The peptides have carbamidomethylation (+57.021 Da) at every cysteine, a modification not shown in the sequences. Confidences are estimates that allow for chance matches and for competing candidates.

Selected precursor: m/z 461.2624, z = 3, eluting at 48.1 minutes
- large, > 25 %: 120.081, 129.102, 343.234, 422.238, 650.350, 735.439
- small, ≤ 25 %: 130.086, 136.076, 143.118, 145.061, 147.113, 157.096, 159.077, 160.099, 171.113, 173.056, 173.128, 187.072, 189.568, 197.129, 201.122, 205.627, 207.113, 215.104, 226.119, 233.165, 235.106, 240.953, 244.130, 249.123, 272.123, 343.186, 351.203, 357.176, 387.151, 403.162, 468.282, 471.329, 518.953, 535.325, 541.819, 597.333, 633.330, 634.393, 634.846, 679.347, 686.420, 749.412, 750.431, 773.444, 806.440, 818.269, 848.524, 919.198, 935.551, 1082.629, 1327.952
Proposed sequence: LGEFSITYKPVK
Confidence: 0.99
Mods: none
Matched intensity: 53%
Backbone bonds with an ion: 10 of 11
Neutral mass: 1380.765 Da
Termini: one end was not made by the enzyme
Interpreted peaks: 120.081 -> immonium F, 129.102 -> y1-18, 130.086 -> y1-17, 136.076 -> immonium Y, 143.118 -> a2, 147.113 -> y1, 159.077 -> internal GE-28, 171.113 -> b2, 173.128 -> internal SI-28, 187.072 -> internal GE, 197.129 -> internal PV, 201.122 -> internal SI, 207.113 -> internal FS-28, 235.106 -> internal FS, 343.234 -> y3, 468.282 -> y8^2+, 471.329 -> y4, 541.819 -> y9^2+, 597.333 -> y10-18^2+, 634.393 -> y5, 634.846 -> y11^2+, 735.439 -> y6, 848.524 -> y7, 935.551 -> y8, 1082.629 -> y9

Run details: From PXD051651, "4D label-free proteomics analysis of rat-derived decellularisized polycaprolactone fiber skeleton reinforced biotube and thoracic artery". Organism of origin: Rattus norvegicus. Decellularized scaffolds trypsin-digested; peptides separated on EASY-nLC 1000 nano-UHPLC, NSI ionization, analysed label-free (4D) on Orbitrap Exploris 480. The protease here was trypsin. Peptide fragmentation: HCD.